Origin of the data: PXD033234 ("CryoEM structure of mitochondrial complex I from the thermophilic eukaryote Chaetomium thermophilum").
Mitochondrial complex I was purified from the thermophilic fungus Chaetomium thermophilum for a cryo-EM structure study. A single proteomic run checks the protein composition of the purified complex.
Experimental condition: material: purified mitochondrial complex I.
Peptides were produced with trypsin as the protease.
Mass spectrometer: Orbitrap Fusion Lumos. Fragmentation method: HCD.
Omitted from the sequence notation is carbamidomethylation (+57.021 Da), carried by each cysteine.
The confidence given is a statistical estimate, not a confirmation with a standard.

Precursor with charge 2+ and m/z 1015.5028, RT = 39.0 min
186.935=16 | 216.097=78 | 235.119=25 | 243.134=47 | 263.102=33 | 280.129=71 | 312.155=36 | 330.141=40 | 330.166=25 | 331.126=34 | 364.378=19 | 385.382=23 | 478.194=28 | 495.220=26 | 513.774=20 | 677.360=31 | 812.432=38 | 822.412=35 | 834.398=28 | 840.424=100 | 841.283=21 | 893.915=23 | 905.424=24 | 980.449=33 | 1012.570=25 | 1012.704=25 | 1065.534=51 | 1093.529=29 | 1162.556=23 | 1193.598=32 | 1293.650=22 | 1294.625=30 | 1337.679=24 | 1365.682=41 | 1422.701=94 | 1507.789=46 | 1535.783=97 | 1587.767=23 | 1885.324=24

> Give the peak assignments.
840.424 = b7, 1535.783 = b14, 1422.701 = b13, 216.097 = int(SQ), 280.129 = y2, 1065.534 = b9, 243.134 = b2, 1507.789 = a14, 1365.682 = b12, 330.141 = int(SQN), 812.432 = a7, 312.155 = b3-H2O, 822.412 = b7-H2O, 263.102 = y2-NH3, 1193.598 = b10, 677.360 = b6, 1093.529 = y10, 478.194 = y4-NH3, 495.220 = y4, 330.166 = b3, 235.119 = int(PH), 1337.679 = a12, 1587.767 = y14

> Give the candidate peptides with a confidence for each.
IESLPHYPQQTAGISQNF
Match confidence: 0.99

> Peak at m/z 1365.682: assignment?
The peak at m/z 1365.682 is assigned to b12, which represents the first 12 residues (IESLPHYPQQTA), charge 1+.

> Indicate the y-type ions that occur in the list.
y2, y4, y10 and y14.